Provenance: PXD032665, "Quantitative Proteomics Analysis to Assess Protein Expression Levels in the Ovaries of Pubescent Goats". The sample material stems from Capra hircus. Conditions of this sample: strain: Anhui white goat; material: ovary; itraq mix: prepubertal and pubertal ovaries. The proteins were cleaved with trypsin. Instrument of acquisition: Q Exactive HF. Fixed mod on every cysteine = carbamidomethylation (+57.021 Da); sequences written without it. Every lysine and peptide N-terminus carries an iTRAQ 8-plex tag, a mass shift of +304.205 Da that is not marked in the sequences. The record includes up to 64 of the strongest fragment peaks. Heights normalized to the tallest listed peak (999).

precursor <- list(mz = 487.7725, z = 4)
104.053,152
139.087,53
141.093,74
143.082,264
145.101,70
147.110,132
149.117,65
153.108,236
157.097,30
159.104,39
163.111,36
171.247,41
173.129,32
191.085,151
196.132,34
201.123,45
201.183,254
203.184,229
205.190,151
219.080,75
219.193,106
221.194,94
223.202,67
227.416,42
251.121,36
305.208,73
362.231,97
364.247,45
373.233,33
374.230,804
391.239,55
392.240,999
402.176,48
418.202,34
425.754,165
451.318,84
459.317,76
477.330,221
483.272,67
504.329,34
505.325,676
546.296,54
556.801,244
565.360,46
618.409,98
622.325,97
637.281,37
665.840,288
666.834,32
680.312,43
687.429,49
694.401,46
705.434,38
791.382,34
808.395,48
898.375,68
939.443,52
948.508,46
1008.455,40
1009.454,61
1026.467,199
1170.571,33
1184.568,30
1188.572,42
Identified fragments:
ion	m/z
y1	451.318
y2	565.360
y3	694.401
y4^2	425.754
y5^2	483.272
y6^2	556.801
y7^2	622.325
y8^2	665.840
b1	392.240
b2	505.325
b3	618.409
b4	705.434
y5-NH3	948.508
b4-H2O	687.429
a1	364.247
a2	477.330
IS-CO internal	173.129
SM-CO internal	191.085
IS internal	201.123
SM internal	219.080
M immonium	104.053
Likeliest peptide: SIISMFDRENK 0.99
Mods: only the fixed ones
Chemical formula: C71[13C]14H142N22[15N]2O25S
Calculated mass: 1947.0709 Da
Intensity explained: 47%
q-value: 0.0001
Measured neutral mass: 1947.061 Da
Order not fixed by the main ion series: none